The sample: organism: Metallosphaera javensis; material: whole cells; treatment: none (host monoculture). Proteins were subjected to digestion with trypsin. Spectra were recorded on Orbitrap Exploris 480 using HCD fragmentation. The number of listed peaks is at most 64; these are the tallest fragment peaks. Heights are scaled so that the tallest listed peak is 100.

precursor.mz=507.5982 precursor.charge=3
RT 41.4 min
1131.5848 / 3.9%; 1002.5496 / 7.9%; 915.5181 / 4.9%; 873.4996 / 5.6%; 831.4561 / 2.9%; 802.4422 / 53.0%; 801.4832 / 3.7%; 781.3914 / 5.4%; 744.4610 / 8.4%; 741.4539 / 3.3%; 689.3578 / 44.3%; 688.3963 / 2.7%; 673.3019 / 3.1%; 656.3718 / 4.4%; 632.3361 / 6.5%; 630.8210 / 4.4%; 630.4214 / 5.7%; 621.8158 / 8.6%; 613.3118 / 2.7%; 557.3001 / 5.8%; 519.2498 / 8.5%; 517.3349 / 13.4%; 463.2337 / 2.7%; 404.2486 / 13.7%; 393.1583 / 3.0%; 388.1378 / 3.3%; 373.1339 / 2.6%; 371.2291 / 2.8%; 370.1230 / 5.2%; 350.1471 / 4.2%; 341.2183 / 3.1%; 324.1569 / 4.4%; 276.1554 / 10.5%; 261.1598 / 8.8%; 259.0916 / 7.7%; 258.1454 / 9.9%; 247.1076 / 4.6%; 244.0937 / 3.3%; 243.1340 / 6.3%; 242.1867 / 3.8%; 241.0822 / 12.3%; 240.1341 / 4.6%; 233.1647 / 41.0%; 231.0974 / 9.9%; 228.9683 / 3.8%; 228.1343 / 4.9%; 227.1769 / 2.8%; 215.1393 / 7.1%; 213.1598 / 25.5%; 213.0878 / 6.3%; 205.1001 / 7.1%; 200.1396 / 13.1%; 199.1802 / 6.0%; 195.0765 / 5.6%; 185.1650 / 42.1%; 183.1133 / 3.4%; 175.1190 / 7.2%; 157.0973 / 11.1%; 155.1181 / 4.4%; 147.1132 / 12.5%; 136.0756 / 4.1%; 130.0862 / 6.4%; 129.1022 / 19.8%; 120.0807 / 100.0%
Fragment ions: 147.1132 y1, 276.1554 y2, 404.2486 y3, 517.3349 y4, 630.4214 y5, 744.4610 y6, 873.4996 y7, 1002.5496 y8, 1131.5848 y9, 630.8210 y10^2, 261.1598 b2, 519.2498 b4, 129.1022 y1-H2O, 130.0862 y1-NH3, 258.1454 y2-H2O, 557.3001 y9-H2O^2, 621.8158 y10-H2O^2, 233.1647 a2, 199.1802 IL-CO internal, 200.1396 NI-CO internal, 215.1393 LE-CO internal, 227.1769 IL internal, 228.1343 NI internal, 231.0974 EE-CO internal, 241.0822 EE-H2O internal, 242.1867 LK internal, 243.1340 LE internal, 244.0937 EN internal, 259.0916 EE internal, 341.2183 NIL internal, 370.1230 EEE-H2O internal, 371.2291 LKE internal, 373.1339 EEN internal, 388.1378 EEE internal, 120.0807 imm. F
Top hit: FLEEEENILKEK
ID confidence: confident, 99%
Monoisotopic mass: 1519.7770 Da
Matched intensity: 58%
Bonds covered: 10 of 11